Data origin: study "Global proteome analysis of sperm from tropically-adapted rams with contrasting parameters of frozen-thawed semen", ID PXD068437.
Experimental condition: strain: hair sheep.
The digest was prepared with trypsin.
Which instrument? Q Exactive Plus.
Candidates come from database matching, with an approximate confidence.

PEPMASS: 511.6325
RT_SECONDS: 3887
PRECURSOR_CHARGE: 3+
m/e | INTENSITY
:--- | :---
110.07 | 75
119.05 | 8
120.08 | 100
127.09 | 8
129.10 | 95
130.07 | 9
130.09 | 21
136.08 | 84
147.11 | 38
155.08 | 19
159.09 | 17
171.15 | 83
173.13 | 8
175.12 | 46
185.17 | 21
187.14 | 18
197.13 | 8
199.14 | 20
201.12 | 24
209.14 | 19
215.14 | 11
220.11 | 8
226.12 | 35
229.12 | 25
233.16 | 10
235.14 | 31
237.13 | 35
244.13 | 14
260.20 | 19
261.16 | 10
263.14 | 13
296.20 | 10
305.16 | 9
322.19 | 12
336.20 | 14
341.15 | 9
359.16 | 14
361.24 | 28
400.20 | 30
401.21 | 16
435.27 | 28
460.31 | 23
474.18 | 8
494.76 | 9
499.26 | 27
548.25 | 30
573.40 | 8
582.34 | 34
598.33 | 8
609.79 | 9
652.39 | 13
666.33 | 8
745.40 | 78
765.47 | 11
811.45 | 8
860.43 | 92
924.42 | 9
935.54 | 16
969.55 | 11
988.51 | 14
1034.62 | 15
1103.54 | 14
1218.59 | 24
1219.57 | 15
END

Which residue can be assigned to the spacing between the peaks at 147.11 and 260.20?
Measured gap 113.09 versus residue mass 113.08: a match to leucine or isoleucine (L/I).

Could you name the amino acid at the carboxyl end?
Lysine, K.

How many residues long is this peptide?
It has 13 residues.

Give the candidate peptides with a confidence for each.
VYVHVFNTLVTLK - confident, 99%

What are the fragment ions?
110.07  H immonium
120.08  F immonium
129.10  y(1)-H2O
130.09  y(1)-NH3
136.08  Y immonium
147.11  y(1)
235.14  a(2)
260.20  y(2)
263.14  b(2)
336.20  int(VHV)
361.24  y(3)
400.20  int(YVH)
460.31  y(4)
499.26  b(4)
573.40  y(5)
598.33  b(5)
745.40  b(6)
1034.62  y(9)
Apparently also in the isolation window: VVLDDKDYFLFR/3 at m/z 510.60, with y(1) 175.12, b(2) 199.14, y(2) 322.19, y(3) 435.27, y(4) 582.34, y(6) 860.43, y(9) 1218.59